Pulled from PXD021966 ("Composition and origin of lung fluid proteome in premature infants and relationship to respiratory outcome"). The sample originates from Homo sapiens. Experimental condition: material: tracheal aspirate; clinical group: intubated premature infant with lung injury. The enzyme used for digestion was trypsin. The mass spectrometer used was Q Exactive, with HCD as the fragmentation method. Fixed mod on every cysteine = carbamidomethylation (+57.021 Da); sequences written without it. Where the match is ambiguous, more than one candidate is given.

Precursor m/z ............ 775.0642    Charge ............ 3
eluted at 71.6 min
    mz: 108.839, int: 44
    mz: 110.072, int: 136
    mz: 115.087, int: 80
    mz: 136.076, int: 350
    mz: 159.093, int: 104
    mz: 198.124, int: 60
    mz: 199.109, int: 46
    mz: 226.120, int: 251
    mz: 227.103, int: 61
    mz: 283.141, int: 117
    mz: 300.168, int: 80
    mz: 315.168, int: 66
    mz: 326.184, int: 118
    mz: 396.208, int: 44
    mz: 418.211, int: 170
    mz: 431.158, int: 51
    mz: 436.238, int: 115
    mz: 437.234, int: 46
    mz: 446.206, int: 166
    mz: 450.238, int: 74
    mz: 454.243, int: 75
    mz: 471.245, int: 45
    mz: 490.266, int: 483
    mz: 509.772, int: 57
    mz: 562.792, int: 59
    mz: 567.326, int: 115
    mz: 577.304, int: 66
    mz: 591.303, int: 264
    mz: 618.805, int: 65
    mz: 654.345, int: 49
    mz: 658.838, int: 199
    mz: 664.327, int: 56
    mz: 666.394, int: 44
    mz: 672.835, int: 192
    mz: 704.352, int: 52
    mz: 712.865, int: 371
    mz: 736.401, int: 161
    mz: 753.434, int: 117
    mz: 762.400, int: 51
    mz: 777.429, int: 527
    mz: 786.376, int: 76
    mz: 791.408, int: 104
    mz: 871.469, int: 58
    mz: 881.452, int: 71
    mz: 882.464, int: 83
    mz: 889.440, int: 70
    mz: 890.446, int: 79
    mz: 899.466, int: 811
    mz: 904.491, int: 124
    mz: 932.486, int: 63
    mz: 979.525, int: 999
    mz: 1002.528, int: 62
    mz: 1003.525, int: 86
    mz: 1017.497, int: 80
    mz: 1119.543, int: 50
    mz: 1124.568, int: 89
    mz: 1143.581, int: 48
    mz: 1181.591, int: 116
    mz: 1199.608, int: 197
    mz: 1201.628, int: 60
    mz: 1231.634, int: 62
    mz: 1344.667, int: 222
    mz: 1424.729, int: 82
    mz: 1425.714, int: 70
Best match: HKLDELYPQGYPESVIQHLG
How sure: 0.99
Modifications: none
Calculated mass: 2322.1644 Da
Error: +2.7 ppm
From protein: Mesothelin (MSLN, Q13421)
Residues: 354-373
Protein's organism: Homo sapiens
Observed mass: 2322.171 Da
Order taken from the database: H1-L6, P8-Q9, H18-G20
Matched peaks: 979.525 (y9); 899.466 (b7); 490.266 (y9++); 712.865 (y13++); 136.076 (imm. Y); 591.303 (b10++); 226.120 (PQ internal); 1344.667 (b11); 1199.608 (y11); 672.835 (b11++); 446.206 (YPQG internal); 736.401 (b6); 110.072 (imm. H); 326.184 (y3); 753.434 (y7); 283.141 (PQG internal); 1181.591 (b10); 567.326 (y5); 1124.568 (b9); 882.464 (y8); 1424.729 (y13); 454.243 (y4); 450.238 (b7++); 881.452 (b7-H2O); 227.103 (PE internal); 198.124 (PQ-CO internal); 562.792 (b9++); 871.469 (a7); 704.352 (y13-NH3++); 654.345 (PESVIQ internal); 199.109 (PE-CO internal); 471.245 (LDEL internal); 666.394 (y6)